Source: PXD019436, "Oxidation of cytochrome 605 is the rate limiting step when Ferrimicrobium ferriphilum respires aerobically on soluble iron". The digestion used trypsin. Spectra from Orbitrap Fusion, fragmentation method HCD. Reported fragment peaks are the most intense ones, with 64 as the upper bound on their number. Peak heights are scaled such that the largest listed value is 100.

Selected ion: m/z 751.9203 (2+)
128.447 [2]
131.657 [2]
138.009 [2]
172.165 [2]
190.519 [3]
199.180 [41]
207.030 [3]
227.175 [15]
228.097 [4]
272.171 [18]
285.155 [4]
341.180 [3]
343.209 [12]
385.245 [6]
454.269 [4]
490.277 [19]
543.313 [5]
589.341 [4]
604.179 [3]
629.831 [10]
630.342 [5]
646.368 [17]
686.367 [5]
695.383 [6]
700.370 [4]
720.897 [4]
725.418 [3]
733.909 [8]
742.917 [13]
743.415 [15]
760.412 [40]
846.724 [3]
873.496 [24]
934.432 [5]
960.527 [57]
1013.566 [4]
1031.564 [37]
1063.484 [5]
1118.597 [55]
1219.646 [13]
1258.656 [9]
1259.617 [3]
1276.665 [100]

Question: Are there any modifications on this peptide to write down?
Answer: No.

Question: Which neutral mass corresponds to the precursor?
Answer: Neutral mass = 2 × (m/z − 1.00728) = 1501.826 Da.

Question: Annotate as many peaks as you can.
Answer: 272.17 [y2 +PR], 343.21 [y3 +A], 490.28 [y4 +F], 589.34 [y5 +V], 646.37 [y6 +G], 760.41 [y7 +N], 873.50 [y8 +L], 960.53 [y9 +S], 1031.56 [y10 +A], 1118.60 [y11 +S], 1219.65 [y12 +T], 1276.67 [y13 +G], 695.38 [y14(2+) +I], 227.18 [b2 +LI], 385.25 [b4 +GT], 543.31 [b6 +SA], 630.34 [b7 +S], 1013.57 [b11], 1258.66 [y13-H2O], 629.83 [y13-H2O(2+)], 686.37 [y14-H2O(2+)], 454.27 [b5-H2O], 725.42 [b8-H2O], 199.18 [a2], 742.92 [precursor-H2O(2+)], 743.42 [precursor-NH3(2+)], 285.16 [LNG internal]

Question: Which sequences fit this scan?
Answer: LIGTSASLNGVFAPR
How sure: 0.99

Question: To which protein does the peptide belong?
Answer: Uncharacterized protein (FEAC_22360, A0A0D8FUV7), residues 264 to 278.

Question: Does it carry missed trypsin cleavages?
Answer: There are none.